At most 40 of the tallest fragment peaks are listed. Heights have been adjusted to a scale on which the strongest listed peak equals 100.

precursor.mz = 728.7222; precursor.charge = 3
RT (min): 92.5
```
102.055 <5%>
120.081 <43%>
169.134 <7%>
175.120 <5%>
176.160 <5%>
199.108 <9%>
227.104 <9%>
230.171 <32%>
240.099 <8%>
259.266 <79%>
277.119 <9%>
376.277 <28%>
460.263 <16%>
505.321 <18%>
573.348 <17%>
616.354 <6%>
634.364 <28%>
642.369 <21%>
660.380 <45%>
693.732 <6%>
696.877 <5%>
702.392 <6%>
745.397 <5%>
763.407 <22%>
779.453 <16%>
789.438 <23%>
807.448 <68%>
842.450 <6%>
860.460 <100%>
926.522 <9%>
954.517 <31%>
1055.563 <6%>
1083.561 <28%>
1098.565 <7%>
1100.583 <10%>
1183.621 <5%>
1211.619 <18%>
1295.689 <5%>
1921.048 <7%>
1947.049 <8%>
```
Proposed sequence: (tmt)-TELSFFEQLPEEEK(tmt)
Confidence in the match: 99%
Modifications: a TMT 6/10/11-plex tag on the N-terminus and a TMT 6/10/11-plex tag on K14; Formula: C94[13C]8H156N18[15N]2O32; Calculated monoisotopic mass: 2183.1404 Da; Precursor mass error: +2.0 ppm; Intensity explained: 80%; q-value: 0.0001; From protein: HPr kinase/phosphorylase (hprK, O34483); Organism: Bacillus subtilis; Residues the ladder does not order: T1-E2
Assignments: imm E (102.055) | imm F (120.081) | internal PE-CO (199.108) | internal PE (227.104) | intact tag (230.171) | internal FE (277.119) | y1 (376.277) | b2 (460.263) | y2 (505.321) | b3 (573.348) | y3-H2O (616.354) | y3 (634.364) | b4-H2O (642.369) | b4 (660.380) | y4-H2O (745.397) | y4 (763.407) | a5 (779.453) | b5-H2O (789.438) | b5 (807.448) | y5-H2O (842.450) | y5 (860.460) | a6 (926.522) | b6 (954.517) | a7 (1055.563) | b7 (1083.561) | a8 (1183.621) | b8 (1211.619)

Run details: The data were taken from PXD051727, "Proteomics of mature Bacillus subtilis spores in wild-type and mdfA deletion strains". The sample comes from Bacillus subtilis PY79. Sample details: strain: PY79; material: mature spores; extract: high pH reversed-phase peptide fraction; fraction: 3. Proteolysis was carried out with trypsin. Acquisition instrument: Orbitrap Fusion.